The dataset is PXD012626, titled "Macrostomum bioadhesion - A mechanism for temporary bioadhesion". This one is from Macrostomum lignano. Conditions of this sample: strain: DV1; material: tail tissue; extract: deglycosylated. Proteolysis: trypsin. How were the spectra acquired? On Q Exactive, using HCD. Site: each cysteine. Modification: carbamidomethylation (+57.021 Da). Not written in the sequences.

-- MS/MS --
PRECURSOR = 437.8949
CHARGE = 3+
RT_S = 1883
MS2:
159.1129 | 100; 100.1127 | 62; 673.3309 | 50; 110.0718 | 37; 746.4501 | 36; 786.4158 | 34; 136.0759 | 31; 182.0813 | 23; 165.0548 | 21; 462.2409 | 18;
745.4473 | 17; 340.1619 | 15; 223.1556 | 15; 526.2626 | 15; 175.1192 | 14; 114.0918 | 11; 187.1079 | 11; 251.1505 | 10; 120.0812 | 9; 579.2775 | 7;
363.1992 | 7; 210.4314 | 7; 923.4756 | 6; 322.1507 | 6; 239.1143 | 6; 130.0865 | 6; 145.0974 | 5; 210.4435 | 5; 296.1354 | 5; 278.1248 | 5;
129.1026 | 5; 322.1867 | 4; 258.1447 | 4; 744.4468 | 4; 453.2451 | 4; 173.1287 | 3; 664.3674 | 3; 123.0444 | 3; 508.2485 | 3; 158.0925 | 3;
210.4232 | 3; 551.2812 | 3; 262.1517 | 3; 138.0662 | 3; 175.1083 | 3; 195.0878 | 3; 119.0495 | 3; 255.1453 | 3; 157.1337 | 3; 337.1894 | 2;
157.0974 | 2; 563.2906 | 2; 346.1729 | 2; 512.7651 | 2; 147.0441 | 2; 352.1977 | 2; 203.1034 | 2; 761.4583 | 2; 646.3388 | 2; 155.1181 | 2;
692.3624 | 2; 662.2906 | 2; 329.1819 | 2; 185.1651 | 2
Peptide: SVTTHIFYTSR [firm]
Mods: none
Error: +0.7 ppm
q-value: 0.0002
Peaks accounted for: 110.0718: imm. H, 120.0812: imm. F, 136.0759: imm. Y, 158.0925: y1-NH3, 159.1129: a2, 175.1083: int TT-CO, 175.1192: y1, 187.1079: b2, 203.1034: int TT, 223.1556: int HI-CO, 239.1143: int TH, 251.1505: int HI, 262.1517: y2, 322.1507: int TTH-H2O, 340.1619: int TTH, 346.1729: y3-NH3, 352.1977: int THI, 363.1992: y3, 453.2451: int TTHI, 462.2409: y7²⁺, 508.2485: b5-H2O, 512.7651: y8²⁺, 526.2626: b5, 563.2906: y9²⁺, 673.3309: y5, 786.4158: b7, 923.4756: y7